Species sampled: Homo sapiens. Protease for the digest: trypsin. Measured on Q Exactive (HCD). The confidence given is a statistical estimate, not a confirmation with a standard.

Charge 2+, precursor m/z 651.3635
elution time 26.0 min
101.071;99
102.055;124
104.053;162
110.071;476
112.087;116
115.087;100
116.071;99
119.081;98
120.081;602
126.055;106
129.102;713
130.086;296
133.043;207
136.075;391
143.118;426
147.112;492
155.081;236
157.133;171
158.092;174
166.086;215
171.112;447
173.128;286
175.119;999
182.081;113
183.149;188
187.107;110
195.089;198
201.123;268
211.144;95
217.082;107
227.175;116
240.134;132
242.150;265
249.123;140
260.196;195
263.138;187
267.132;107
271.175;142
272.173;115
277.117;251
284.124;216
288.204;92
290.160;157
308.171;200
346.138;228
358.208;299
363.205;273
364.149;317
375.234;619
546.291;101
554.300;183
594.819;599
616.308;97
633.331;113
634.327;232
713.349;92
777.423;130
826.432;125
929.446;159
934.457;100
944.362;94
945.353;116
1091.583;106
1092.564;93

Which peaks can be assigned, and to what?
147.112 is y1 +K, 260.196 is y2 +L, 363.205 is y3 +C, 777.423 is y7, 1091.583 is y10 +GEK, 546.291 is y10²⁺, 594.819 is y11²⁺ +P, 211.144 is b2 +IP, 826.432 is b8, 129.102 is y1-H2O, 130.086 is y1-NH3, 183.149 is a2, 102.055 is imm E

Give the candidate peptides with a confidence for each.
IPGEKDSVICLK
Match probability: 0.99

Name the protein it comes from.
Complement decay-accelerating factor (CD55, P08174), residues 72 to 83.

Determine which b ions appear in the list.
b2 and b8.

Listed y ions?
y1, y2, y3, y7, y10 and y11.